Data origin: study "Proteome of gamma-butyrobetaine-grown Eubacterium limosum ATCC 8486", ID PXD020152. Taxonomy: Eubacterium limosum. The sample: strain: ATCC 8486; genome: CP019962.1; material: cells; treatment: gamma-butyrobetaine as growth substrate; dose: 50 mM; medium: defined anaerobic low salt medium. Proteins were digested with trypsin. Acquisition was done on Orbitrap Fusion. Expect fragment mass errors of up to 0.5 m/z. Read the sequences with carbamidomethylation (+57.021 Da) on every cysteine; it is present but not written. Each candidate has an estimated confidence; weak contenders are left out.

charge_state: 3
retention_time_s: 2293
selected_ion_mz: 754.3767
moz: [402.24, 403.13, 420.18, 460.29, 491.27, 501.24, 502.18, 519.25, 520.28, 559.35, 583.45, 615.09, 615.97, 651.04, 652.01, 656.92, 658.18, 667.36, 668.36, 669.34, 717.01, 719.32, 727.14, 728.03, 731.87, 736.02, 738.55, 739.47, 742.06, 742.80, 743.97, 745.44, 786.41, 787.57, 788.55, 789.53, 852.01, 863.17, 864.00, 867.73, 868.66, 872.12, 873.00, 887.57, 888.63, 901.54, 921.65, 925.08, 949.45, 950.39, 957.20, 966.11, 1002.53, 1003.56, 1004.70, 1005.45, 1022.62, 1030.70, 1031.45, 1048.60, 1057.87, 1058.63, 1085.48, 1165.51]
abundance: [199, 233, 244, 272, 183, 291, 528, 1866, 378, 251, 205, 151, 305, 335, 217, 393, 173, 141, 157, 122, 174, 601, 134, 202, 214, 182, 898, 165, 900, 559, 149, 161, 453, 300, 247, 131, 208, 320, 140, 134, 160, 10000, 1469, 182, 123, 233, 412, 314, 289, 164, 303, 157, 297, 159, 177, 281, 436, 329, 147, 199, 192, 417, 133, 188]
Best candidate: SNFAVPGLYFYDNDVVEIAK, 0.99
Mods: none; Calculated mass: 2260.1052 Da; Explained intensity: 62%; Bonds covered: 10 of 19; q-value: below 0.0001; Protein's organism: Eubacterium limosum; Order not shown by the fragments: S1-N2, F3-A4, P6-L8, D12-V15, E17-I18, A19-K20
Peak identities:
403.13,b4-NH3
420.18,b4
460.29,y4
501.24,b5-H2O
502.18,b5-NH3
519.25,b5
520.28,b5 13C
559.35,y5
583.45,y10^2
656.92,y11^2
738.55,y12^2
786.41,b8
852.01,b15^2
872.12,y15^2
901.54,b16^2
921.65,y16^2
949.45,b9
950.39,b9 13C
1002.53,y9
1003.56,y9 13C
1022.62,b18^2
1030.70,y18^2